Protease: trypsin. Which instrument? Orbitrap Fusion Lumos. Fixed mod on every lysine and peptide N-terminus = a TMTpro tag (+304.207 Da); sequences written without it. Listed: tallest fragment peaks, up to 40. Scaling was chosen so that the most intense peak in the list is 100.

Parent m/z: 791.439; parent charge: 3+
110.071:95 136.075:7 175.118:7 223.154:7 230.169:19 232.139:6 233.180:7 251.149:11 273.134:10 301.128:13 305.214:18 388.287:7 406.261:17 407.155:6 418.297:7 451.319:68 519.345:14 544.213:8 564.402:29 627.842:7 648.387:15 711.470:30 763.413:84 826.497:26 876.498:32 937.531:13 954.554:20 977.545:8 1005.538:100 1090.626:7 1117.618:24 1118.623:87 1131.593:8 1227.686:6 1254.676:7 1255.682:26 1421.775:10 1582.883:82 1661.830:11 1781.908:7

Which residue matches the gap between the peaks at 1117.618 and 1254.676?
For a gap of 137.058, the match is histidine (H), with residue mass 137.059.

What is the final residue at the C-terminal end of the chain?
The residue is lysine (K).

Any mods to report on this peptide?
None.

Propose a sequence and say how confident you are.
TIEDLELHYQDFIK (confident, 99%)

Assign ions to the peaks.
- 110.07: Imm-H
- 136.08: Imm-Y
- 223.15: internal LH-CO
- 251.15: internal LH
- 273.13: internal HY-CO
- 301.13: internal HY
- 305.21: whole tag
- 406.26: b1
- 407.16: internal YQD
- 451.32: y1
- 519.35: b2
- 544.21: internal HYQD
- 564.40: y2
- 627.84: y7^2
- 648.39: b3
- 711.47: y3
- 763.41: b4
- 826.50: y4
- 876.50: b5
- 937.53: y5-NH3
- 954.55: y5
- 977.55: a6
- 1005.54: b6
- 1090.63: a7
- 1117.62: y6
- 1118.62: b7
- 1227.69: a8
- 1254.68: y7
- 1255.68: b8
- 1661.83: b11